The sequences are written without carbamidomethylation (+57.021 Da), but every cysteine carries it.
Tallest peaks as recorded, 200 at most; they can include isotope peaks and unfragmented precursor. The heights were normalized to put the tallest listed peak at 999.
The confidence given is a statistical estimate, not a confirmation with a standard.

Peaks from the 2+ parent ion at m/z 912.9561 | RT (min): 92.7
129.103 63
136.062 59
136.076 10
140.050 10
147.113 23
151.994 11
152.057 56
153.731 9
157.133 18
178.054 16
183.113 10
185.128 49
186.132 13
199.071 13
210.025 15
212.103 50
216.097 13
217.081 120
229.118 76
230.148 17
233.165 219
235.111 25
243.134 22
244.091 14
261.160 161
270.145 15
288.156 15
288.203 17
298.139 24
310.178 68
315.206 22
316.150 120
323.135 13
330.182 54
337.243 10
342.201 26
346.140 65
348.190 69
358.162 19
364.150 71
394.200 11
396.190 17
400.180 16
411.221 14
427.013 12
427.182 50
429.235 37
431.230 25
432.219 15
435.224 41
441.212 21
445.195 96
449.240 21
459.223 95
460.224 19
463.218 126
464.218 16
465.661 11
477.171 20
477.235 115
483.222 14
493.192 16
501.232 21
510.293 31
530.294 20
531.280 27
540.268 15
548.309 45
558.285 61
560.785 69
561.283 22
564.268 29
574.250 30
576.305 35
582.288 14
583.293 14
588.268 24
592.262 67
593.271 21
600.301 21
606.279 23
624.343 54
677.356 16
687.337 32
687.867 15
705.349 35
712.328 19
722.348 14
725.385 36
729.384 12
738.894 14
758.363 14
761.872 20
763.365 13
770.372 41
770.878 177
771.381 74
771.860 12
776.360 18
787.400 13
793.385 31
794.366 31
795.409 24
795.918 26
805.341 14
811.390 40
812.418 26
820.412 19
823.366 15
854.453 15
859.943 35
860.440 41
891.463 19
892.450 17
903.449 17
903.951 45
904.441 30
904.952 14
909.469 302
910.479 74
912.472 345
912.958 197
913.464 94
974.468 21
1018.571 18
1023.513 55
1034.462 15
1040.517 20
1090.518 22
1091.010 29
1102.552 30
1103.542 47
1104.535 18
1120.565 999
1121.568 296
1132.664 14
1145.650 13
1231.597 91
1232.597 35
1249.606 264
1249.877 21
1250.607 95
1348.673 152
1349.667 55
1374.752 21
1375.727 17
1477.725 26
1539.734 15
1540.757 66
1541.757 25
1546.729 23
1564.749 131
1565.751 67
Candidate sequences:
* IFSEVEPNPSTNTVYK: almost certain
Modified residues: none
Explained intensity: 69%
Backbone bonds with an ion: 13 of 15
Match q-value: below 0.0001
Ions assigned: 147.113 y1; 310.178 y2; 510.293 y4; 624.343 y5; 725.385 y6; 812.418 y7; 909.469 y8; 1023.513 y9; 1120.565 y10; 560.785 y10^2; 1249.606 y11; 1348.673 y12; 1477.725 y13; 1564.749 y14; 261.160 b2; 348.190 b3; 477.235 b4; 576.305 b5; 705.349 b6; 129.103 y1-18; 891.463 y8-18; 892.450 y8-17; 1102.552 y10-18; 1103.542 y10-17; 1231.597 y11-18; 1546.729 y14-18; 330.182 b3-18; 459.223 b4-18; 558.285 b5-18; 687.337 b6-18; 233.165 a2; 449.240 a4; 548.309 a5; 677.356 a6; 903.951 prec-18^2; 904.441 prec-17^2; 912.958 prec^2; 199.071 SE-18 internal; 212.103 PN internal; 216.097 TN internal; 217.081 SE internal; 229.118 EV internal; 235.111 FS internal; 298.139 SEV-18 internal; 316.150 SEV internal; 346.140 FSE-18 internal; 358.162 EVE internal; 364.150 FSE internal; 396.190 PNPS internal; 445.195 SEVE internal; 463.218 FSEV internal; 501.232 PSTNT internal; 600.301 PSTNTV internal; 136.076 Imm-Y; 460.224 b4-18 13C; 464.218 FSEV internal 13C; 561.283 y10^2 13C; 910.479 y8 13C; 913.464 prec^2 13C; 1121.568 y10 13C; 1232.597 y11-18 13C; 1250.607 y11 13C; 1349.667 y12 13C; 1565.751 y14 13C

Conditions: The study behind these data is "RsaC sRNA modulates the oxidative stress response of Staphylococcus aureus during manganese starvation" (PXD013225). Organism: Staphylococcus aureus. Experimental condition: material: cytoplasmic proteins; method: label-free nanoLC-MS/MS. Cleaved with trypsin.